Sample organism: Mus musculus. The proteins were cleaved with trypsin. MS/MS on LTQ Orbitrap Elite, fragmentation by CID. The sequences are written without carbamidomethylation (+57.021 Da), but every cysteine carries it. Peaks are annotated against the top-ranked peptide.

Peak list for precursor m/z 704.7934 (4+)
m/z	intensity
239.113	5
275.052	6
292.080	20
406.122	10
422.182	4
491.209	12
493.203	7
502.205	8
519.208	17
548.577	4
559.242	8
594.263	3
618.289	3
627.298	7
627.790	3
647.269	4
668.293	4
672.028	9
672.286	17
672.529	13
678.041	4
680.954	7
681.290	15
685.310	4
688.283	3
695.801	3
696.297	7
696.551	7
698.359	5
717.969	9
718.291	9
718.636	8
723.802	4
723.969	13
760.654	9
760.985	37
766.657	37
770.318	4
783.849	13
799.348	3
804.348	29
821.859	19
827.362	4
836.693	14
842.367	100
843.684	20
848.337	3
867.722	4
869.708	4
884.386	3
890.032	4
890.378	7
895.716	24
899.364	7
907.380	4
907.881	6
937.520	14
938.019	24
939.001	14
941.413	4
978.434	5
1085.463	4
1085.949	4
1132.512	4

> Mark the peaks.
422.182 y3 +CSR; 559.242 y4 +H; 688.283 y5 +E; 502.205 y7 2+ +EW; 723.802 y11 2+; 821.859 y13 2+ +PV; 890.378 y14 2+ +H; 680.954 y16 3+ +CT; 1085.463 y17 2+ +E; 723.969 y17 3+; 766.657 y18 3+ +Q; 804.348 y19 3+ +I; 842.367 y20 3+ +N; 895.716 y21 3+ +C; 292.080 b2 +MC; 406.122 b3 +N; 519.208 b4 +I; 647.269 b5 +Q; 907.380 b15 2+; 493.203 y7-H2O 2+; 770.318 b12-NH3 2+; 491.209 a4; 239.113 int TH; 681.290 y16 3+ 13C; 907.881 b15 2+ 13C

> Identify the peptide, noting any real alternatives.
MCNIQECTHPVWAADEWEHCSR - 99%

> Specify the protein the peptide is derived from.
Adamts3 protein (Adamts3, B2RY45), residues 899 to 920.

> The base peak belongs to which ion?
Peak at m/z 842.367, assigned y20 3+: the last 20 residues (NIQECTHPVWAADEWEHCSR), charge 3+.

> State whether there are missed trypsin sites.
Missed sites: 0.